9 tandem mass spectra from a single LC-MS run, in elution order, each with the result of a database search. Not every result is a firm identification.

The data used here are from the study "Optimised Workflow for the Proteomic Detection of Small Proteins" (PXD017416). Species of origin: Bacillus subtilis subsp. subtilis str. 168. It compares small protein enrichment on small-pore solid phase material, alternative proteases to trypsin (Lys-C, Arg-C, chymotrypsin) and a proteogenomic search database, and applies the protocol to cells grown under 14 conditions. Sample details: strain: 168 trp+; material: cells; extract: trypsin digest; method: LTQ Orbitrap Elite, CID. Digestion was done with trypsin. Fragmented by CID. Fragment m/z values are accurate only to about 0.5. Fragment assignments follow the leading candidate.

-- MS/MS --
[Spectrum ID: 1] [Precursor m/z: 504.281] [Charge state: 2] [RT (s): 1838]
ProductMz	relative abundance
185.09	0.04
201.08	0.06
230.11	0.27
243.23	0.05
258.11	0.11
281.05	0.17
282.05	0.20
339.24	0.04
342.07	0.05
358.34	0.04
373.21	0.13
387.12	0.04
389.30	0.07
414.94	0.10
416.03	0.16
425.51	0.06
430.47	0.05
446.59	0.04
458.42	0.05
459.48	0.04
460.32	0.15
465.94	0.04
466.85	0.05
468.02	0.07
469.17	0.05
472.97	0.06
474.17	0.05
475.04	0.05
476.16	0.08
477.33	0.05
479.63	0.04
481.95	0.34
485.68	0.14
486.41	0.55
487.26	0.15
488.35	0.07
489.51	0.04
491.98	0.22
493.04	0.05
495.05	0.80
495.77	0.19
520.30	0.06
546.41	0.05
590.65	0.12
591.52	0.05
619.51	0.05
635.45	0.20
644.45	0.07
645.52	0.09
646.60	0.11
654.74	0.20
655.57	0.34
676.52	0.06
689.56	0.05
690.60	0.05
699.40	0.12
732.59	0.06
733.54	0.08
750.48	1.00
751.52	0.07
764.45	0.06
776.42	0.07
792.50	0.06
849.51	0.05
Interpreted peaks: 389.30 -> y3; 635.45 -> y5; 750.48 -> y6; 849.51 -> y7; 258.11 -> b2; 373.21 -> b3; 520.30 -> b4; 230.11 -> a2; 495.05 -> parent-H2O²⁺; 751.52 -> y6 isotope
Assignment: [+57.0215]-TVDFVNKK
Probability: 85%
Competing matches: something unlisted, 15%
Elemental formula: C45H74N12O14; Theoretical neutral mass: 1006.5447 Da; Stretches of unproven order: N6-K8

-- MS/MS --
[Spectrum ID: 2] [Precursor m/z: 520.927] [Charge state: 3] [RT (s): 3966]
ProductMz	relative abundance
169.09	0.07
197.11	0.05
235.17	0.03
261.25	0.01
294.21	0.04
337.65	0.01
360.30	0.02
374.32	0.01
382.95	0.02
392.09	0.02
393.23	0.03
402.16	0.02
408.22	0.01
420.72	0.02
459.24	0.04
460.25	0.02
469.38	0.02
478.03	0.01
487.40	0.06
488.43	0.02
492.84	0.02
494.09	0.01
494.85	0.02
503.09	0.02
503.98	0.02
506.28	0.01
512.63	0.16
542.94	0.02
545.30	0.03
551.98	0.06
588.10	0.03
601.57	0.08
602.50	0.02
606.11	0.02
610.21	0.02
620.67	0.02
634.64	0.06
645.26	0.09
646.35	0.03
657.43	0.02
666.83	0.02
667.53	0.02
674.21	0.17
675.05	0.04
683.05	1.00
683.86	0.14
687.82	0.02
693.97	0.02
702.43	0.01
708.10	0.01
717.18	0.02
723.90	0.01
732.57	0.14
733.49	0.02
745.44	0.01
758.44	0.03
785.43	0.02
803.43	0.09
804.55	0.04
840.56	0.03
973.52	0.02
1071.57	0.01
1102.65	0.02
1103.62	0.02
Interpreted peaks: 294.21 -> y2; 545.30 -> y4; 803.43 -> y6; 402.16 -> y6²⁺; 973.52 -> y8; 487.40 -> y8²⁺; 551.98 -> y9²⁺; 601.57 -> y10²⁺; 683.05 -> y11²⁺; 732.57 -> y12²⁺; 197.11 -> b2; 360.30 -> b3; 459.24 -> b4; 645.26 -> b6; 758.44 -> b7; 393.23 -> y6-H2O²⁺; 169.09 -> a2; 646.35 -> b6 isotope; 804.55 -> y6 isotope
Assignment: PVYVEGLEENHFK
Probability: 99%
Elemental formula: C72H105N17O22; Theoretical neutral mass: 1559.7620 Da; Stretches of unproven order: N10-H11, F12-K13

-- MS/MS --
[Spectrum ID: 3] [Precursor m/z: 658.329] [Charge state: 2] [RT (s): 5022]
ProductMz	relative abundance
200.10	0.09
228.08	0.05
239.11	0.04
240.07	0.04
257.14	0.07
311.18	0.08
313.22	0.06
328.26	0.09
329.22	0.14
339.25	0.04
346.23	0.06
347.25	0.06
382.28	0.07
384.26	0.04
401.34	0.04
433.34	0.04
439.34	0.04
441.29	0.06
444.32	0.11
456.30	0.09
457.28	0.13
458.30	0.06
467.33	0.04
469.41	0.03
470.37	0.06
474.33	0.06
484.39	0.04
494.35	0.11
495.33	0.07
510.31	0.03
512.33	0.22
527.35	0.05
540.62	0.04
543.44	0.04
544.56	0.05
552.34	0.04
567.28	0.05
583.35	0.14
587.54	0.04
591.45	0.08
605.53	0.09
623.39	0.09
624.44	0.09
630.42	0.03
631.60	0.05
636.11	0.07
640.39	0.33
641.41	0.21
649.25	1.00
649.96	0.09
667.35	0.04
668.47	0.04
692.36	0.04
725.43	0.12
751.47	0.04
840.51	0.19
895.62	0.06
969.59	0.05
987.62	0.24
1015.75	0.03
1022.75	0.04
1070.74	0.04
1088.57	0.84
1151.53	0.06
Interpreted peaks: 510.31 -> y4; 567.28 -> y5; 624.44 -> y6; 725.43 -> y7; 840.51 -> y8; 987.62 -> y9; 494.35 -> y9²⁺; 1088.57 -> y10; 228.08 -> b2; 329.22 -> b3; 591.45 -> b5; 692.36 -> b6; 311.18 -> b3-H2O; 1151.53 -> b11-H2O; 200.10 -> a2; 649.25 -> parent-H2O²⁺
Assignment: [+57.0215]-GITFDTGGYSIK
Probability: 65%
Competing matches: something unlisted, 35%

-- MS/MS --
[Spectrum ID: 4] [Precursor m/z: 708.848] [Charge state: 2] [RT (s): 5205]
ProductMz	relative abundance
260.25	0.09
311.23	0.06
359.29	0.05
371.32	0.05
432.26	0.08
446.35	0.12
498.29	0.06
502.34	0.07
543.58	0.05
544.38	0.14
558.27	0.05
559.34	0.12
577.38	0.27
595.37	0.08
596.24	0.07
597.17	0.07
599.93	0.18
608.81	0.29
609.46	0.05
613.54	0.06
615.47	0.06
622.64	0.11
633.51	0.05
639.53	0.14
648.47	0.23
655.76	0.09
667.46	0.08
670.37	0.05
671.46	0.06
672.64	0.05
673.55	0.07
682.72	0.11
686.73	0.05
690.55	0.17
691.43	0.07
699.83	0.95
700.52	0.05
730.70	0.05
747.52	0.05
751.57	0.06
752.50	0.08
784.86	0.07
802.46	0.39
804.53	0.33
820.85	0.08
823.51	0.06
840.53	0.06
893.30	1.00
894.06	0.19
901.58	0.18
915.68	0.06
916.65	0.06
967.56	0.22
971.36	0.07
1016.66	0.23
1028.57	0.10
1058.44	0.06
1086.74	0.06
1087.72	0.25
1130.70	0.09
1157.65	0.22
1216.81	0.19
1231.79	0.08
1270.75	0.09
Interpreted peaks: 359.29 -> y3; 446.35 -> y4; 577.38 -> y5; 648.47 -> y6; 747.52 -> y7; 804.53 -> y8; 967.56 -> y9; 1130.70 -> y10; 1231.79 -> y11; 670.37 -> b6; 840.53 -> b8; 971.36 -> b9; 1058.44 -> b10; 559.34 -> y5-H2O; 432.26 -> b4-H2O; 595.37 -> b5-H2O; 699.83 -> parent-H2O²⁺
Assignment: [+57.0215]-GATYYGVAMSLAR
Probability: 55%
Competing matches: something unlisted, 45%

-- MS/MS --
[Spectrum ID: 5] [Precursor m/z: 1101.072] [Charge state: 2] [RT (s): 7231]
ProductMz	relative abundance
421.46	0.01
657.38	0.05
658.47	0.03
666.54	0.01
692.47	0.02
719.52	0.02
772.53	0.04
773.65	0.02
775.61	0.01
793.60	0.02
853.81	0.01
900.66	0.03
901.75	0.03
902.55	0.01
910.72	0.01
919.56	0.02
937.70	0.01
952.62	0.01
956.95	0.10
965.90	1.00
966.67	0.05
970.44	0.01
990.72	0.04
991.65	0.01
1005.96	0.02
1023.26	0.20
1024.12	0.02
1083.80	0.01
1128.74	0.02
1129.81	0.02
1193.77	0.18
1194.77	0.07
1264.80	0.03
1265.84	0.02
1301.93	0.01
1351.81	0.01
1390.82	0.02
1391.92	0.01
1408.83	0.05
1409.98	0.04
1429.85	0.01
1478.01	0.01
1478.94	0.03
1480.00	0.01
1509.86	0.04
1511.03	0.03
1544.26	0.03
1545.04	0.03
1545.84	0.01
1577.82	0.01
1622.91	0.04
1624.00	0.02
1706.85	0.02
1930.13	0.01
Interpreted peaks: 1193.77 -> y11; 1264.80 -> y12; 1408.83 -> y14; 1509.86 -> y15; 965.90 -> y19²⁺; 1023.26 -> y20²⁺; 692.47 -> b6; 793.60 -> b7; 1390.82 -> y14-H2O; 956.95 -> y19-H2O²⁺; 919.56 -> b9-H2O; 990.72 -> b10-H2O; 991.65 -> b10-H2O isotope; 1194.77 -> y11 isotope; 1265.84 -> y12 isotope; 1391.92 -> y14-H2O isotope; 1409.98 -> y14 isotope; 1511.03 -> y15 isotope
Assignment: [+57.0215]-VDPPILTGSAPEGTTELFATK
Probability: 40%
Competing matches: something unlisted, 60%

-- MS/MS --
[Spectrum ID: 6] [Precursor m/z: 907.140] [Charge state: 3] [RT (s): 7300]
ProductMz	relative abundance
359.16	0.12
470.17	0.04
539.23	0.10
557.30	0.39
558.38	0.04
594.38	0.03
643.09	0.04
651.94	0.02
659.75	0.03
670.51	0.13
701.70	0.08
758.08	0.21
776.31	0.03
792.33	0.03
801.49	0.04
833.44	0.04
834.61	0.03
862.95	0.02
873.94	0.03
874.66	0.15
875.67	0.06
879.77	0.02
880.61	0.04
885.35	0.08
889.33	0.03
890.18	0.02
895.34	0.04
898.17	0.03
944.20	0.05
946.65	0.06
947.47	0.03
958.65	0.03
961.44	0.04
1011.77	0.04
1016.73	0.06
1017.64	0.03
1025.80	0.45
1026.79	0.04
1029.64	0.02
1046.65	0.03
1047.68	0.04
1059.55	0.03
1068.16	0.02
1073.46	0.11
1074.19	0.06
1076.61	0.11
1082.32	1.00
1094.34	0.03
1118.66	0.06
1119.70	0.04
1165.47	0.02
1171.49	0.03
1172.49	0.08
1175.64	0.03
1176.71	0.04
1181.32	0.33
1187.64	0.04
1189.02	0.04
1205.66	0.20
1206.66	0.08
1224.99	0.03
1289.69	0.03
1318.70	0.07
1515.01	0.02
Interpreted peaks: 359.16 -> y3; 557.30 -> y5; 670.51 -> y6; 833.44 -> y7; 1076.61 -> y9; 1318.70 -> y11; 801.49 -> y14²⁺; 874.66 -> b8; 1118.66 -> b10; 651.94 -> b12²⁺; 944.20 -> b17²⁺; 1025.80 -> b18²⁺; 1082.32 -> b19²⁺; 1181.32 -> b21²⁺; 1059.55 -> y9-NH3; 539.23 -> y9²⁺ or y5-H2O; 758.08 -> y13²⁺ or b14²⁺; 1073.46 -> b19-H2O²⁺ or b19-NH3²⁺; 1205.66 -> y10 or b11; 558.38 -> y5 isotope; 875.67 -> b8 isotope; 1119.70 -> b10 isotope
Assignment: [+57.0215]-ITAPHTPVPFSPVLEDQYLPTPDK
Probability: 60%
Competing matches: something unlisted, 40%

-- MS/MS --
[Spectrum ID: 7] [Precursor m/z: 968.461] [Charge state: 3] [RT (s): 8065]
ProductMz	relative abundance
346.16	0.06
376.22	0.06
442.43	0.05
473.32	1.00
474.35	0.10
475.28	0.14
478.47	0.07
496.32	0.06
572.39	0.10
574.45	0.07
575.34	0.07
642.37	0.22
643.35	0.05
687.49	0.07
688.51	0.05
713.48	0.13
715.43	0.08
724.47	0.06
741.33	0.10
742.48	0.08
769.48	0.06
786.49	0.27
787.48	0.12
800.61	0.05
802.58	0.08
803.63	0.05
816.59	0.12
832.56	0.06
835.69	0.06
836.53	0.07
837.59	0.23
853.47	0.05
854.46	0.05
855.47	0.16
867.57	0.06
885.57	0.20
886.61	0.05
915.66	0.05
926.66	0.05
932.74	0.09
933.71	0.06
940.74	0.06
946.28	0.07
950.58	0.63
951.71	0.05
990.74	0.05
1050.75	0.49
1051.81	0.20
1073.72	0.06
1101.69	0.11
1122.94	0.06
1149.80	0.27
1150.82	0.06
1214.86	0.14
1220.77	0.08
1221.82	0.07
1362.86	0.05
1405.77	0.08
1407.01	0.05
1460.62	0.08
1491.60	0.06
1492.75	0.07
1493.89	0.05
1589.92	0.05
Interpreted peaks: 642.37 -> y6; 713.48 -> y7; 800.61 -> y8; 816.59 -> y17²⁺; 1050.75 -> y22²⁺; 802.58 -> b8; 1101.69 -> b11; 915.66 -> b19²⁺; 643.35 -> y6 isotope
Assignment: DSGDTVQVGEIIGTISEGAGESSAPAPTEK at M+1
Probability: 65%
Competing matches: DSGDTVQ[+0.9840]VGEIIGTISEGAGESSAPAPTEK, 15%; something unlisted, 20%
Deamidation and a 13C precursor both add about 1 Da.

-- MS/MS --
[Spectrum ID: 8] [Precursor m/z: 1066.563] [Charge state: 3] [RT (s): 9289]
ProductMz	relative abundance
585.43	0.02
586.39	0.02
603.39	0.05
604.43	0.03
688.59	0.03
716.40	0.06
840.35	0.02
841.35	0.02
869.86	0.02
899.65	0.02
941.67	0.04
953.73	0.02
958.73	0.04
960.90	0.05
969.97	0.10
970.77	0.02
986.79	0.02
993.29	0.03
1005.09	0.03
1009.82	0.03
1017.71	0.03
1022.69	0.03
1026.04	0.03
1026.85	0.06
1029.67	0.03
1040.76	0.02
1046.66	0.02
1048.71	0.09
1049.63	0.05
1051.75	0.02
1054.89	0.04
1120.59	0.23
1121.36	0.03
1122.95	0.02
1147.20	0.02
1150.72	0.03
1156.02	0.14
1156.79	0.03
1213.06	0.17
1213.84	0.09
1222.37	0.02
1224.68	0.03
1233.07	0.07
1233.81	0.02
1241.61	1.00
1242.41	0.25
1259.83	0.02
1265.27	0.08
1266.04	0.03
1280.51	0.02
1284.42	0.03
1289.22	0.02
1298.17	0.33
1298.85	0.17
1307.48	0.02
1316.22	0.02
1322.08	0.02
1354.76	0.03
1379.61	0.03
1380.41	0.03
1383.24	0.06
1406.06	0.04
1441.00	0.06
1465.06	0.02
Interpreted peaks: 969.97 -> y18²⁺; 1026.85 -> y19²⁺; 1120.59 -> y21²⁺; 1156.02 -> y22²⁺; 1213.06 -> y23²⁺; 1241.61 -> y24²⁺; 1298.17 -> y25²⁺; 1354.76 -> y26²⁺; 1383.24 -> y27²⁺; 1441.00 -> y28²⁺; 603.39 -> b6; 716.40 -> b7; 1259.83 -> b13
Assignment: GFIDGLLGNASTLSTAAVQ[+0.9840]EELAHILLEGEK
Probability: 80%
Competing matches: GFIDGLLGN[+0.9840]ASTLSTAAVQEELAHILLEGEK, 10%
These differ only in where the modification sits.

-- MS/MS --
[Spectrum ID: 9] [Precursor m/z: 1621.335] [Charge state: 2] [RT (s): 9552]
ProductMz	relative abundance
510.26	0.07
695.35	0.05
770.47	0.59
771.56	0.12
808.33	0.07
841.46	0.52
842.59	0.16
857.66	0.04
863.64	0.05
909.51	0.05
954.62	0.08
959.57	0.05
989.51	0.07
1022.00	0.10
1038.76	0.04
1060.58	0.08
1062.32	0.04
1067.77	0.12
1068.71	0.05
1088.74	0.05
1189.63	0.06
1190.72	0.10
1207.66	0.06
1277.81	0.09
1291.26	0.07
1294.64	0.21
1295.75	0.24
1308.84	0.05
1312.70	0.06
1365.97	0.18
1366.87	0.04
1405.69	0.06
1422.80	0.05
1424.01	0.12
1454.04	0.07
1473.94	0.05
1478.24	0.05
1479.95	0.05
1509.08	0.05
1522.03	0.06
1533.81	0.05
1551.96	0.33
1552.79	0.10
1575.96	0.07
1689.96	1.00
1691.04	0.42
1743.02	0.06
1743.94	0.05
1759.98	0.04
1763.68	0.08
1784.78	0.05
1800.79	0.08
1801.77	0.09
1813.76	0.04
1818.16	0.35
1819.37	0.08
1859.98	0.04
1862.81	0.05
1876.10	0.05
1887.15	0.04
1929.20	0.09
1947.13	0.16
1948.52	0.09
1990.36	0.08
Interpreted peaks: 510.26 -> y4; 770.47 -> y6; 841.46 -> y7; 954.62 -> y8; 1067.77 -> y9; 1365.97 -> y12; 1689.96 -> y15; 1818.16 -> y16; 1291.26 -> y23²⁺; 989.51 -> b9; 1060.58 -> b10; 1207.66 -> b11; 1424.01 -> b13; 1551.96 -> b14; 1876.10 -> b17; 1575.96 -> y14-NH3; 1189.63 -> b11-H2O; 1190.72 -> b11-NH3; 1405.69 -> b13-H2O; 1533.81 -> b14-H2O; 1277.81 -> b12-NH3 or y11-NH3; 1294.64 -> b12 or y11; 1929.20 -> b18-H2O or y17-H2O; 1947.13 -> y17 or b18; 771.56 -> y6 isotope; 1068.71 -> y9 isotope; 1366.87 -> y12 isotope; 1552.79 -> b14 isotope; 1691.04 -> y15 isotope
Assignment: ADFLNVISEAFSEQPNLANLLIAPYFTDK at M+1
Probability: 95%
Elemental formula: C150H226N34O46; Theoretical neutral mass: 3239.6390 Da; Stretches of unproven order: A1-V6, I7-E9, S12-E13, P15-L17, A18-L20, P24-Y25, F26-K29